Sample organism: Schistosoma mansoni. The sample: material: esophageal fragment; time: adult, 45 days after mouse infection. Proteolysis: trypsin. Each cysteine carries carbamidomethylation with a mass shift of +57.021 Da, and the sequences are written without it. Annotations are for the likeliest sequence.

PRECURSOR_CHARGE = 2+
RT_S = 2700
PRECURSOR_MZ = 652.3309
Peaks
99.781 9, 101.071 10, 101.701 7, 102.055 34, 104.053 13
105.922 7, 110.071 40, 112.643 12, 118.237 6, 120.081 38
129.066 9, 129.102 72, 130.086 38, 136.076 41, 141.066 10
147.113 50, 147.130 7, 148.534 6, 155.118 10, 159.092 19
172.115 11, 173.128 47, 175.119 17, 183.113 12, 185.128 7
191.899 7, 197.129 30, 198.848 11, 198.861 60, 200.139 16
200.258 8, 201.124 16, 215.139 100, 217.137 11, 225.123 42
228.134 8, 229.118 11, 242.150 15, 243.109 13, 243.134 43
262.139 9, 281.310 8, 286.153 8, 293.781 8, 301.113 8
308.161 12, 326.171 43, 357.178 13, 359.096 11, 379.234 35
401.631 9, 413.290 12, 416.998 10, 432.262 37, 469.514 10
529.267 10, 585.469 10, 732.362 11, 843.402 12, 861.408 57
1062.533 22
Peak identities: 102.055 a1; 129.102 y1-H2O; 130.086 y1-NH3; 147.113 y1; 159.092 W immonium; 215.139 a2; 225.123 b2-H2O; 243.134 b2; 301.113 int(ENG); 326.171 b3-H2O; 432.262 y3; 732.362 y6; 843.402 y7-H2O; 861.408 y7
Best hit: ELTVENGEWVK
Estimated confidence: firm
Mods: none
Calculated mass: 1302.6456 Da
Share of listed intensity explained: 44%
Bond coverage: 5 of 10
Source protein: Epidermal growth factor receptor kinase substrate eps8-related protein (A0A5K4ED01)
Location: 448-458
Species: Schistosoma mansoni
Measured neutral mass: 1302.647 Da
Residues whose order the peaks leave open: E1-L2, T3-V4, N6-E8, W9-V10